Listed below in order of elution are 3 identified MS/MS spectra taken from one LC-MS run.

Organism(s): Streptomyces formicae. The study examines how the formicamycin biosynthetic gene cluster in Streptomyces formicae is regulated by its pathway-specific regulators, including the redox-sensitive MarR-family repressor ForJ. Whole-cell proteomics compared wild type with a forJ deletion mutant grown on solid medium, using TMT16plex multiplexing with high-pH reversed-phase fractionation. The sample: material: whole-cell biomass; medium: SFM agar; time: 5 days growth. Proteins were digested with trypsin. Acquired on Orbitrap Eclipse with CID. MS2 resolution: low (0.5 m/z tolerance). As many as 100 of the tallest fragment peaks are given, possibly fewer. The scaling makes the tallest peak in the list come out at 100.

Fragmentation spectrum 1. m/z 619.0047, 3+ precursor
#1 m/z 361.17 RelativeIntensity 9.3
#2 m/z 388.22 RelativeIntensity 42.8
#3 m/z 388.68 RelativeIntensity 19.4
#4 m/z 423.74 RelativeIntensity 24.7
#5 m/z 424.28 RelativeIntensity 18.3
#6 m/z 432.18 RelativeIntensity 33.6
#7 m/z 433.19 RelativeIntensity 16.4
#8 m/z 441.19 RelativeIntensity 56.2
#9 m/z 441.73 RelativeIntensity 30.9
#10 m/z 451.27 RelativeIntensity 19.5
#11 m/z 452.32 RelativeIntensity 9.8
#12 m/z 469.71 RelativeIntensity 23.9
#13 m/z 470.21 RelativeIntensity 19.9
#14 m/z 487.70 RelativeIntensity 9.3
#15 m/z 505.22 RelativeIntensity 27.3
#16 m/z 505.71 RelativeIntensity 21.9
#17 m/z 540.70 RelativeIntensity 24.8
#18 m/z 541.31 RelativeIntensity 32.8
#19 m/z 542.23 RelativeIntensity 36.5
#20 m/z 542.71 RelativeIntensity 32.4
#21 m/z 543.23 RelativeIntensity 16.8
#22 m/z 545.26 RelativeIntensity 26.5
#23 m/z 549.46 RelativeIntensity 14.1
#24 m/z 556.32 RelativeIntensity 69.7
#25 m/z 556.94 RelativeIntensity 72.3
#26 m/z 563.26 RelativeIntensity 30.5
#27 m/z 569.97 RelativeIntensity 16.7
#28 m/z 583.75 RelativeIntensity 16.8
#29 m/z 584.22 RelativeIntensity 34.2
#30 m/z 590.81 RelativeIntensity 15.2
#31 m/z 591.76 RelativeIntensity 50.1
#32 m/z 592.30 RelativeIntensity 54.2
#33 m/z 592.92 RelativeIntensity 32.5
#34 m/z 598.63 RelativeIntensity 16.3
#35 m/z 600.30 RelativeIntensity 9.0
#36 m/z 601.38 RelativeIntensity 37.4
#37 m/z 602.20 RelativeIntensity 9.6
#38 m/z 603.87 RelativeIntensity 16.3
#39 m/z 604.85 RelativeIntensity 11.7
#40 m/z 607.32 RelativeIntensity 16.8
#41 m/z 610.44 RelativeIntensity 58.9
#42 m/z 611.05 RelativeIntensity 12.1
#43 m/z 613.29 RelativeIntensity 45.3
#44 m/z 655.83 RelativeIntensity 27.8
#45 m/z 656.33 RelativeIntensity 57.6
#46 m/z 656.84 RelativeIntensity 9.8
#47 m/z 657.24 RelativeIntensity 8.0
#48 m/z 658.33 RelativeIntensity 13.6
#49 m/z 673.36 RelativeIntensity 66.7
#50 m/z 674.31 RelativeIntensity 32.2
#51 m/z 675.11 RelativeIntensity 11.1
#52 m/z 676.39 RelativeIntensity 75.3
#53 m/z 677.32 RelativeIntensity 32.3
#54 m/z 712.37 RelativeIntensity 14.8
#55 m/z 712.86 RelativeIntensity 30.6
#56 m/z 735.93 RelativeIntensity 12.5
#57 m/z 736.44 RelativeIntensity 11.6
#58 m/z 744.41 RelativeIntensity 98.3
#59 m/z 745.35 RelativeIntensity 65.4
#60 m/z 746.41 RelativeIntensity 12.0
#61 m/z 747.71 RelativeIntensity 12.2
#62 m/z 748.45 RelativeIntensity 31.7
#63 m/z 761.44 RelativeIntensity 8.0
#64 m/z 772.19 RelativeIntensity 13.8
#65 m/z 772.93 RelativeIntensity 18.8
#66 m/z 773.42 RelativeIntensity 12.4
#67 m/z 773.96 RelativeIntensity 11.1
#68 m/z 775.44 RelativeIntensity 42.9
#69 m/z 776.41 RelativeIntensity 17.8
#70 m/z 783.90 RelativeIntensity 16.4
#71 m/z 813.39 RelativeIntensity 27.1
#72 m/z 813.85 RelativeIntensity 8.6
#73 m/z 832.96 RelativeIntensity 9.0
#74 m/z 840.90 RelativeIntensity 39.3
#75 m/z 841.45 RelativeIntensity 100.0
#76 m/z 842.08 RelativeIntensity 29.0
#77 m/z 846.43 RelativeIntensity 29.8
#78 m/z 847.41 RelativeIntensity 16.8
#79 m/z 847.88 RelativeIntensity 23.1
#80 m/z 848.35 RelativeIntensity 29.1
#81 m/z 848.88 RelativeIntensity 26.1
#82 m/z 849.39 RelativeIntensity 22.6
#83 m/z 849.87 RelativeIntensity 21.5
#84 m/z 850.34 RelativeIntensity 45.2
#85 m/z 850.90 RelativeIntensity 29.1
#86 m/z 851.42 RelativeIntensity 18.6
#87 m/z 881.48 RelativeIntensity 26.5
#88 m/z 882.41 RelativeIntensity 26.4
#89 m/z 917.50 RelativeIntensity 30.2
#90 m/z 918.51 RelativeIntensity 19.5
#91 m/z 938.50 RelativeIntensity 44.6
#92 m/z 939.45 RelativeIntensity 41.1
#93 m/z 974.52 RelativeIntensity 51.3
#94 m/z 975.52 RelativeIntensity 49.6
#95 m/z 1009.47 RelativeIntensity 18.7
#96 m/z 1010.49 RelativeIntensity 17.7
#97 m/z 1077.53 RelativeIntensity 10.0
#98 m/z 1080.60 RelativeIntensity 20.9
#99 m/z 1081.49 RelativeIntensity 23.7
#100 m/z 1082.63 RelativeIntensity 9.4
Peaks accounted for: y3 at 361.17 | y4 at 432.18 | y8++ at 441.19 | y9++ at 469.71 | y10++ at 505.22 | y11++ at 540.70 | y5 at 545.26 | b8++ at 556.32 | b2 at 563.26 | b9++ at 592.30 | parent-H2O+++ at 613.29 | b10++ at 655.83 | b3-H2O at 658.33 | y6 at 673.36 | y6 13C at 674.31 | b3 at 676.39 | b3 13C at 677.32 | b11++ at 712.86 | y7 at 744.41 | b4 at 775.44 | b4 13C at 776.41 | b14++ at 840.90 | b5 at 846.43 | b5 13C at 847.41 | y8 at 881.48 | b6 at 917.50 | b6 13C at 918.51 | y9 at 938.50 | b7 at 974.52 | y10 at 1009.47 | y11 at 1080.60
Proposed sequence: [TMTpro]-EEIVAAGHAQLAADR - 0.99
Modified residues: a TMTpro tag on the N-terminus
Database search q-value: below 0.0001
Taxon: Streptomyces formicae
Neutral mass: 1853.992 Da
Residues the ladder does not order: E1-E2, A13-D14

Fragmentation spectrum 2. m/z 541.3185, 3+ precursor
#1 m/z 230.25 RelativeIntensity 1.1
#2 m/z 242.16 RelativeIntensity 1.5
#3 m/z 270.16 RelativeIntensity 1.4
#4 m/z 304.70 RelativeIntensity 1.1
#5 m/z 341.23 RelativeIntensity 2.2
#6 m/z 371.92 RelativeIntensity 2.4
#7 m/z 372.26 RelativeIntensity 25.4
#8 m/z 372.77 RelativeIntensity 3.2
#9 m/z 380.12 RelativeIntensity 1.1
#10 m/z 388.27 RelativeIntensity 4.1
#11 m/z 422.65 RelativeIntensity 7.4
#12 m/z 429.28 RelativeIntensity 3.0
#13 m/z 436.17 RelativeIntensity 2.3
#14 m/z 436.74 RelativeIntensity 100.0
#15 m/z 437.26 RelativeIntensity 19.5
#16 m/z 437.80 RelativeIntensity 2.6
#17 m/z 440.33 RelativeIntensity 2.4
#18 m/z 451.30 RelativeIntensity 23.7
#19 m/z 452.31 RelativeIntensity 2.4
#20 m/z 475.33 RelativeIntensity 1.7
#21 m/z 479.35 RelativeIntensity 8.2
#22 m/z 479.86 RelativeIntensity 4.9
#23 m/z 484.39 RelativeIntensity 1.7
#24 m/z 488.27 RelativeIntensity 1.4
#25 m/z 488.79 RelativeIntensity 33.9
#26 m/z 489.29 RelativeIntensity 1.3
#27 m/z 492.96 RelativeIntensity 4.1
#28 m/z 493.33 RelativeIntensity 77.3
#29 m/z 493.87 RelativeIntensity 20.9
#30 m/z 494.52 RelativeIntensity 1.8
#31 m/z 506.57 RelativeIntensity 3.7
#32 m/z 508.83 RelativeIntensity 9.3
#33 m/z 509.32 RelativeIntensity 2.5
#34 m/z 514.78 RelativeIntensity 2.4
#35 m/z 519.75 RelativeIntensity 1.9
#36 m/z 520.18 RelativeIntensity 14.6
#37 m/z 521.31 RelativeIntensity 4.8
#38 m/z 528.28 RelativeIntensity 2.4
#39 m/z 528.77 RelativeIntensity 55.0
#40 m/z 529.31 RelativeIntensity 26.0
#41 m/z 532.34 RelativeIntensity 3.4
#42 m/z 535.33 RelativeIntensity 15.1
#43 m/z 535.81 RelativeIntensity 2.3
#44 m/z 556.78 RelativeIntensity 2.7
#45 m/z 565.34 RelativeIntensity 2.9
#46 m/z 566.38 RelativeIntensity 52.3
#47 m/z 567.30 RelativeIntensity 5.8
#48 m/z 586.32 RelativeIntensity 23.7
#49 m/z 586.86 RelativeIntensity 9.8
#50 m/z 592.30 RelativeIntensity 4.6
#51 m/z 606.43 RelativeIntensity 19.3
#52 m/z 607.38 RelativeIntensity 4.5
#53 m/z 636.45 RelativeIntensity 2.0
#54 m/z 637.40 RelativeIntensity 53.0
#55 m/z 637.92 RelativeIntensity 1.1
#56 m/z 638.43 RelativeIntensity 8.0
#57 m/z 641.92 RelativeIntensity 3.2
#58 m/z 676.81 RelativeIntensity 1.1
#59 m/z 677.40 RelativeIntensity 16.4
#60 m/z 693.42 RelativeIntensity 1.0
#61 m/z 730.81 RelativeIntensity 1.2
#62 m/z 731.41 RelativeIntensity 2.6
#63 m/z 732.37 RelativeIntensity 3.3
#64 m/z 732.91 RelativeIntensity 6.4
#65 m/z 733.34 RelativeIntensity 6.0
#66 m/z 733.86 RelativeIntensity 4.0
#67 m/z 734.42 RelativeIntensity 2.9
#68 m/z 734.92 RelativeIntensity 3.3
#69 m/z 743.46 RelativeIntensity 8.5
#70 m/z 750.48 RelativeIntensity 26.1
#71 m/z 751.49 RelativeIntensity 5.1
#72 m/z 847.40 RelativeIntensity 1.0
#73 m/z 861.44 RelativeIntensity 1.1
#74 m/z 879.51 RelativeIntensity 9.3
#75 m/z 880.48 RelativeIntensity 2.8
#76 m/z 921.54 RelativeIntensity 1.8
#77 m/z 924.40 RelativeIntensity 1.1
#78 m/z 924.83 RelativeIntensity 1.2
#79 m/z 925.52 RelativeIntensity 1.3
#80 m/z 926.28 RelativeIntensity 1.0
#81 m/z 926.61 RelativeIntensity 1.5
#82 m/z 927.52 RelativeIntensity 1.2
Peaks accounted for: b4++ at 372.26 | b5++ at 436.74 | y5++ at 440.33 | y1 at 451.30 | y1 13C at 452.31 | b2 or b6++ at 493.33 | y6++ at 508.83 | b7++ at 528.77 | parent-H2O+++ at 535.33 | y7++ at 565.34 | y2 at 566.38 | y2 13C at 567.30 | b8++ at 586.32 | b3 at 606.43 | b3 13C at 607.38 | y3 at 637.40 | b4 at 743.46 | y4 at 750.48 | y4 13C at 751.49 | y5 at 879.51 | y5 13C at 880.48
Proposed sequence: [TMTpro]-STIHELADK[TMTpro] - 0.99
Modified residues: a TMTpro tag on the N-terminus and a TMTpro tag on K9
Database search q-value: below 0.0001
Taxon: Streptomyces formicae
Neutral mass: 1620.934 Da
Residues the ladder does not order: S1-T2

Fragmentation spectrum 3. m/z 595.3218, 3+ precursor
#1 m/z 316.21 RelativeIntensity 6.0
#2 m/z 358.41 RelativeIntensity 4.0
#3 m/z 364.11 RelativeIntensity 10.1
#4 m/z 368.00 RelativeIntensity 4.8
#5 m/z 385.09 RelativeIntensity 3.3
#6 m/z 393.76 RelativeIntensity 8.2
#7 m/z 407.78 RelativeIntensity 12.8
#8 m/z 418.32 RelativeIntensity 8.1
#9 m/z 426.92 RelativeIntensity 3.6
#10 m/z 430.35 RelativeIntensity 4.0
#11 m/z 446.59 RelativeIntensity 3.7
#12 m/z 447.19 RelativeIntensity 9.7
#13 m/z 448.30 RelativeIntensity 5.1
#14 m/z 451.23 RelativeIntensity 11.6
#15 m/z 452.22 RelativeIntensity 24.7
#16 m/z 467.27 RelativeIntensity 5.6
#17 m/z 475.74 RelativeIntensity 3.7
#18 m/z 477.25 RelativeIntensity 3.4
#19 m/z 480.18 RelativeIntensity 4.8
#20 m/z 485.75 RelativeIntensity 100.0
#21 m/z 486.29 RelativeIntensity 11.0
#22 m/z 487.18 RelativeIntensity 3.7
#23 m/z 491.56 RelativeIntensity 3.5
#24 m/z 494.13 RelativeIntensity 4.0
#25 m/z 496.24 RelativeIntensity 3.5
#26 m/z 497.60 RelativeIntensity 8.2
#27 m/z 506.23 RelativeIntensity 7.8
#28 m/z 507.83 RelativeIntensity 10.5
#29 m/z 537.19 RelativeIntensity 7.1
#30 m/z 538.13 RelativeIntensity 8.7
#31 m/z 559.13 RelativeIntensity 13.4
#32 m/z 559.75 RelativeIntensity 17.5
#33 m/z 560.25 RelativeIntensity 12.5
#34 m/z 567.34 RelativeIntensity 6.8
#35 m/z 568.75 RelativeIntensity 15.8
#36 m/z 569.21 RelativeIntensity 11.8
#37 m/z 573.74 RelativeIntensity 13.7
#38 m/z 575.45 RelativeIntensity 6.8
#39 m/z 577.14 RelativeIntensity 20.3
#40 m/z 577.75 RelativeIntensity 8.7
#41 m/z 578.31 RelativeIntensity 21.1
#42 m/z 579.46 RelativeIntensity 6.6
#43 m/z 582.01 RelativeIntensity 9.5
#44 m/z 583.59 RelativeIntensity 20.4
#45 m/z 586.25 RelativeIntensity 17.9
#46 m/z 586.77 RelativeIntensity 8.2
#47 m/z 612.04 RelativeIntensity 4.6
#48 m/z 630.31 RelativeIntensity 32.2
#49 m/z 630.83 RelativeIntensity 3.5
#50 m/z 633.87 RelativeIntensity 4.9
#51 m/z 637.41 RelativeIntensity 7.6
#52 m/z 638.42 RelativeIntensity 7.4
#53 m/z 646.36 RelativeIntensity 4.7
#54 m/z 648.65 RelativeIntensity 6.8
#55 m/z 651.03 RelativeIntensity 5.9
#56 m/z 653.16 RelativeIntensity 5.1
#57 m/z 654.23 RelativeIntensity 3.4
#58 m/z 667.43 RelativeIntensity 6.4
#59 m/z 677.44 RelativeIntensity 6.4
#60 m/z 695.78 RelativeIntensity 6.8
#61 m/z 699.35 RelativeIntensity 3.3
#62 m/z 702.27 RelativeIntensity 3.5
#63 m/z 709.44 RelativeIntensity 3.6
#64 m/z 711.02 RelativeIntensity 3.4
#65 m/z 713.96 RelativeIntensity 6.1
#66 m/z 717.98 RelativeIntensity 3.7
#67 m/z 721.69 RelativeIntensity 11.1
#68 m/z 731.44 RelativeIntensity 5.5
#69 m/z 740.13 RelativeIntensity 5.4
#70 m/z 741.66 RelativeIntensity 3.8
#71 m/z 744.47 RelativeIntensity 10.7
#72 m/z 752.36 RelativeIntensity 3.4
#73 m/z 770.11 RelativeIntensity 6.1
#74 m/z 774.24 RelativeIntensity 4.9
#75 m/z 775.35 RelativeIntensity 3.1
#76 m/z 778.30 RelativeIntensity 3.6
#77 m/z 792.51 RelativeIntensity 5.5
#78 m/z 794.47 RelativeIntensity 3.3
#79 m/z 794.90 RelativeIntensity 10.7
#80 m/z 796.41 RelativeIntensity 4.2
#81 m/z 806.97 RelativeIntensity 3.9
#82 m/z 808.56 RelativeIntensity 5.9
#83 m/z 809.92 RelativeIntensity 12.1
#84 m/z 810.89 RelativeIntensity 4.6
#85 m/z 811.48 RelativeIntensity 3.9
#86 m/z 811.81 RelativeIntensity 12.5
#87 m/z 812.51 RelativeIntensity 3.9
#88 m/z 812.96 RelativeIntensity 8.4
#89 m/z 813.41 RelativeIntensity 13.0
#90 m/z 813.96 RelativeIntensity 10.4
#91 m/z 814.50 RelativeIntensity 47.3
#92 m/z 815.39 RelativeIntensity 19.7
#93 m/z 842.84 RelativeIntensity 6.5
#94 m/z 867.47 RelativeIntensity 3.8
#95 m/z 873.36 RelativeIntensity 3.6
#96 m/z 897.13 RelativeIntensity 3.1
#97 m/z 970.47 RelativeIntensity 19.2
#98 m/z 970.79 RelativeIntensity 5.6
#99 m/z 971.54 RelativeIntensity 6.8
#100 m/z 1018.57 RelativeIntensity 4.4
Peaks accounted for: b1 at 418.32 | y4 at 430.35 | y9++ at 485.75 | y11++ at 577.75 | b3 at 630.31 | y7 at 744.47 | b5 at 814.50 | b5 13C at 815.39 | y8 at 873.36 | y9 at 970.47
Proposed sequence: [TMTpro]-LPDPSPEGQEALAR - 0.99
Modified residues: a TMTpro tag on the N-terminus
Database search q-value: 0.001
Taxon: Streptomyces formicae
Neutral mass: 1782.944 Da
Residues the ladder does not order: P2-D3, P4-S5, G8-E10, A11-R14